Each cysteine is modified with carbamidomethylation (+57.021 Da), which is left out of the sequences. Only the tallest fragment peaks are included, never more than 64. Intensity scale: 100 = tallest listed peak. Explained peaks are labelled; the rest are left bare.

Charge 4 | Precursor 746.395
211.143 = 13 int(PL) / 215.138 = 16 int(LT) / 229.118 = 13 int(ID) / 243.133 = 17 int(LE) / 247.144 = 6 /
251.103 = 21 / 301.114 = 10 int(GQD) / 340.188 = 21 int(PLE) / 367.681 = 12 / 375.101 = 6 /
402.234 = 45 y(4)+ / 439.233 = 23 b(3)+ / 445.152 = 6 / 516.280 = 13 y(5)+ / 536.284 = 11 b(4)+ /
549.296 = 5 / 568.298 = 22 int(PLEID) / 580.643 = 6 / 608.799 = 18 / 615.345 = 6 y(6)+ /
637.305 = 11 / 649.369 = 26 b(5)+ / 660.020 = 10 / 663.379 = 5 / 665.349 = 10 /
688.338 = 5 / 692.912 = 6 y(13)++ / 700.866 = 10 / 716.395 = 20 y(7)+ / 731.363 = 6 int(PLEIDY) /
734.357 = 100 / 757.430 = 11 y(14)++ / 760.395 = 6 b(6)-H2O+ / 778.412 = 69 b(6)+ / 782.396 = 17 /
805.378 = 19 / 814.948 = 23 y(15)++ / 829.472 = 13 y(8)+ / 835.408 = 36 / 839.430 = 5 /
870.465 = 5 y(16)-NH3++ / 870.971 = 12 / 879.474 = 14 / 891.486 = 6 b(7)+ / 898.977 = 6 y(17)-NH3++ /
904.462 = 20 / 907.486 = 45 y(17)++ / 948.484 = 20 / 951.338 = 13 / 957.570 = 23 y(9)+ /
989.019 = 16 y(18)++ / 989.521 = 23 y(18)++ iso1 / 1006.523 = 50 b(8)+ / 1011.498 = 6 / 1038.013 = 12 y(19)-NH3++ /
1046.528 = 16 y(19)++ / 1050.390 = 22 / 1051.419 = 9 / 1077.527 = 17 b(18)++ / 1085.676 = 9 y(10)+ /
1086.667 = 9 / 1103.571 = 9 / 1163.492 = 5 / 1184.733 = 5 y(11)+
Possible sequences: {"KFYPLEIDYGQDEEAVKKLTVNPGTK": "firm"}
Matched intensity: 58%
From protein: Poly [ADP-ribose] polymerase 1 (PARP1, P09874)
Taxon: Homo sapiens
Order taken from the database: K1-Y3, G10-Q11, E14-A15, P23-K26

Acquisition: This sample is of Homo sapiens origin. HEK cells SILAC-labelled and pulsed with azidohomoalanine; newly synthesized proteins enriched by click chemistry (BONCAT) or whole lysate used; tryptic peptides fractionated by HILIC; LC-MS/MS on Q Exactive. Sample conditions: material: cultured cells; fraction: HILIC fraction 14. Digestion enzyme: trypsin. The technique used to fragment the peptides was HCD.